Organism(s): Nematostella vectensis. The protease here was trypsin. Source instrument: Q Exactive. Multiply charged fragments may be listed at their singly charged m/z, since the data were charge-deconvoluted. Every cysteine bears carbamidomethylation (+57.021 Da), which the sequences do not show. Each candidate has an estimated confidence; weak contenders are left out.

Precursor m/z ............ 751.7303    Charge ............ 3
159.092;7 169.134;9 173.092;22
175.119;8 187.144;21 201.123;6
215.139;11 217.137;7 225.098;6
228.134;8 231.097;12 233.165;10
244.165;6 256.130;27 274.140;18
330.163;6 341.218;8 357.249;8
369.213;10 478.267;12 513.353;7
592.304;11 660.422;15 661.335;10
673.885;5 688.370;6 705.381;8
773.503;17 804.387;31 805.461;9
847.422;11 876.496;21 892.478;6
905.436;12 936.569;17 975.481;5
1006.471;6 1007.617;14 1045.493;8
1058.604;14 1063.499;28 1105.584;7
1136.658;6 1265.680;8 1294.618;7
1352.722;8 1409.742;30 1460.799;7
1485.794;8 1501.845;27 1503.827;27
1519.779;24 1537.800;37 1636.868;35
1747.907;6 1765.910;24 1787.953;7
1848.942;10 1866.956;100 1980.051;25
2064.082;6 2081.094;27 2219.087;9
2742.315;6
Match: TATITEVQGSEEAYIFRPLK
Match probability: 0.99
Modifications: none
Theoretical neutral mass: 2252.1689 Da
Cleavages seen: 15 of 19
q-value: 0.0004
Species: Nematostella vectensis
Measured neutral mass: 2252.169 Da
Order not shown by the fragments: T1-A2, E12-A13, P18-K20
Identified fragments: b2 = 173.092, int. TI-CO = 187.144, int. TI = 215.139, int. VQ = 228.134, int. TE = 231.097, b3-H2O = 256.130, b3 = 274.140, int. TEV = 330.163, y3 = 357.249, b4-H2O = 369.213, y4 = 513.353, y5 = 660.422, y12^2+ = 705.381, y6 = 773.503, y7 = 936.569, y9 = 1136.658, y10 = 1265.680, y11 = 1352.722, y12 = 1409.742, y13-H2O = 1519.779, y13 = 1537.800, y14 = 1636.868, y15-H2O = 1747.907, y15 = 1765.910, y16-H2O = 1848.942, y16 = 1866.956, y17 = 1980.051, y18-NH3 = 2064.082, y18 = 2081.094